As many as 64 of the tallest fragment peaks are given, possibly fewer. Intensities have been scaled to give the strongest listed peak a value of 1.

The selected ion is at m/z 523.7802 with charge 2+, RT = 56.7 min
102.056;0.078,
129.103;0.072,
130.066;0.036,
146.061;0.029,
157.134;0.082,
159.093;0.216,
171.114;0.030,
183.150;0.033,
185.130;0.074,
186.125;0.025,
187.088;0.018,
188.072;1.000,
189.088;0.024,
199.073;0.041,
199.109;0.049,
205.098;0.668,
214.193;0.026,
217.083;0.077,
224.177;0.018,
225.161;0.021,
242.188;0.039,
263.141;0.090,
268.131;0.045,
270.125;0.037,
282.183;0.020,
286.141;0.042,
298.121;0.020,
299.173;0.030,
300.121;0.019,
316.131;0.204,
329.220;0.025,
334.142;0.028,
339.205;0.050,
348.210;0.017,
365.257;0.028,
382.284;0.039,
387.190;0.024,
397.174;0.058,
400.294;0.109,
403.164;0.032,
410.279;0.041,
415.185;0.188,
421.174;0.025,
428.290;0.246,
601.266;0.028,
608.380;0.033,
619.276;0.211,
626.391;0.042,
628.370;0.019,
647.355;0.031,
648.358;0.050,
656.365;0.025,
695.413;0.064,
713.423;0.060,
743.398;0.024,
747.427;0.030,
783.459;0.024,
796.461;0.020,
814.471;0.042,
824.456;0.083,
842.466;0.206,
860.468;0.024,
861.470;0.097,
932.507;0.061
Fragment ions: 102.056: imm E, 159.093: imm W, 171.114: internal PT-CO, 187.088: y1-H2O, 189.088: internal TS, 199.073: internal SE-H2O, 199.109: internal PT, 205.098: y1, 214.193: a2, 217.083: internal SE, 224.177: b2-H2O, 225.161: b2-NH3, 242.188: b2, 268.131: internal PTS-H2O, 286.141: internal PTS, 316.131: y2-H2O, 329.220: b3, 334.142: y2, 348.210: b7-H2O++, 400.294: a4, 403.164: y3-H2O, 410.279: b4-H2O, 415.185: internal PTSE, 421.174: y3, 428.290: b4, 601.266: y5-H2O, 608.380: b6-H2O, 619.276: y5, 626.391: b6, 695.413: b7-H2O, 713.423: b7, 814.471: a8, 824.456: b8-H2O, 842.466: b8
Suggested sequence: KLSVPTSEW
Conf.: firm
PTMs: none | Formula: C48H75N11O15 | Theoretical neutral mass: 1045.5444 Da | Precursor error: +1.4 ppm | Intensity explained: 59% | Order not fixed by the main ion series: K1-L2, P5-T6

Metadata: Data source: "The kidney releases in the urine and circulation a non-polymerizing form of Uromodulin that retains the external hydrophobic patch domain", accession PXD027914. The sample is from Homo sapiens. The sample: method: Orbitrap Fusion Lumos, chymotrypsin digest, EThcD. The proteins had been digested by chymotrypsin. The fragmentation method was HCD.